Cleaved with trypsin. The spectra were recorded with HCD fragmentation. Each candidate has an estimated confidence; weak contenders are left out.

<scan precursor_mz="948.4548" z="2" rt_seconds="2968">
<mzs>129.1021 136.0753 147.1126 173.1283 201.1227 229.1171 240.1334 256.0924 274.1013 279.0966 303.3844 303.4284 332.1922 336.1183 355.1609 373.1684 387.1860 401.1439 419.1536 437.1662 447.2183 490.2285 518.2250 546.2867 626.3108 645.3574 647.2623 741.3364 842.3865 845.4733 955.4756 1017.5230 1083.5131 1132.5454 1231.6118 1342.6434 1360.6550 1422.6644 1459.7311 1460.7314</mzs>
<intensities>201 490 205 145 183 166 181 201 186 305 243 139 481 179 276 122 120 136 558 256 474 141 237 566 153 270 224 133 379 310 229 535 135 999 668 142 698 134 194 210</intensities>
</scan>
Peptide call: YDGTVEVDGDSLVVDGQK
Confidence: 0.90
Modifications: none
Formula: C80H126N20O33
Calculated mass: 1894.8796 Da
Precursor error: +8.1 ppm
Intensity explained: 80%
Bond coverage: 13 of 17
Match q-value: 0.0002
Neutral mass: 1894.895 Da
Residues whose order the peaks leave open: Y1-D2, G9-D10, S11-L12, G16-Q17
Matched peaks: y11 (1132.5454), y13 (1360.6550), y12 (1231.6118), y5 (546.2867), b4-H2O (419.1536), y10 (1017.5230), imm Y (136.0753), y3 (332.1922), y4 (447.2183), y8 (845.4733), b2 (279.0966), y6 (645.3574), b4 (437.1662), b5-H2O (518.2250), b6-H2O (647.2623), y14 iso1 (1460.7314), y1 (147.1126), y1-H2O (129.1021), int DGT-H2O (256.0924), y14 (1459.7311), int DGT (274.1013), int TV (201.1227), b3 (336.1183), int VE (229.1171), int TV-CO (173.1283), y13-H2O (1342.6434), int DGTV (373.1684), int GTVE (387.1860)